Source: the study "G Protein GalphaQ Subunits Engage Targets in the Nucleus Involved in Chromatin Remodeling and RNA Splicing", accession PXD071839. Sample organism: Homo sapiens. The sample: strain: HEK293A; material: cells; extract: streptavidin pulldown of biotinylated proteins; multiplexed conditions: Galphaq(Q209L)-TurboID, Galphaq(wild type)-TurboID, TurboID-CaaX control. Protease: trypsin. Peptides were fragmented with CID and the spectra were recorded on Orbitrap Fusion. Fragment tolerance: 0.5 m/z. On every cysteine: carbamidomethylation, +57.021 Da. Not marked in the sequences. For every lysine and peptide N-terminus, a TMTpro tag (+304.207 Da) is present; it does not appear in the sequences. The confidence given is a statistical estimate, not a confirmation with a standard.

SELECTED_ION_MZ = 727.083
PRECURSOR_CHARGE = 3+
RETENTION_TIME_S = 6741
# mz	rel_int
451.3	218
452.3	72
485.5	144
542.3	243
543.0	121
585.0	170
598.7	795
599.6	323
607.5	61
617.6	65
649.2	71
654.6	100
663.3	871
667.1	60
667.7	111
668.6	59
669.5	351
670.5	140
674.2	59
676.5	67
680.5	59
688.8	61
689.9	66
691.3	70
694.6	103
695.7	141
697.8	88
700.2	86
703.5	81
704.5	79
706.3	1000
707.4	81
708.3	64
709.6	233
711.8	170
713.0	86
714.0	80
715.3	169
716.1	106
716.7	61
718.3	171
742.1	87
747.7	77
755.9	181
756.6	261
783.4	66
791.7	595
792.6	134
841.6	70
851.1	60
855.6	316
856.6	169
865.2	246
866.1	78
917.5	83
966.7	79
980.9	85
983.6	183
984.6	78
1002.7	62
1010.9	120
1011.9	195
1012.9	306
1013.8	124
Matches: {"QLASHQNIQWAFK": 0.99}
Molecular formula: C88[13C]14H157N23[15N]4O25
Monoisotopic mass: 2178.2195 Da
Explained intensity: 45%
Bond coverage: 9 of 12
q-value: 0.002
Residues the ladder does not order: Q1-A3, S4-H5
Peaks accounted for: 451.3 is y1, 452.3 is y1 M+1, 485.5 is b6^2+, 542.3 is b7^2+, 598.7 is b8^2+ or y2, 617.6 is b3, 663.3 is b9^2+, 669.5 is y3, 670.5 is y3 M+1, 676.5 is a4, 755.9 is b10^2+, 791.7 is b11^2+, 841.6 is b5, 855.6 is y4, 856.6 is y4 M+1, 865.2 is b12^2+ or y12-18^2+, 966.7 is y5-17, 983.6 is y5, 984.6 is y5 M+1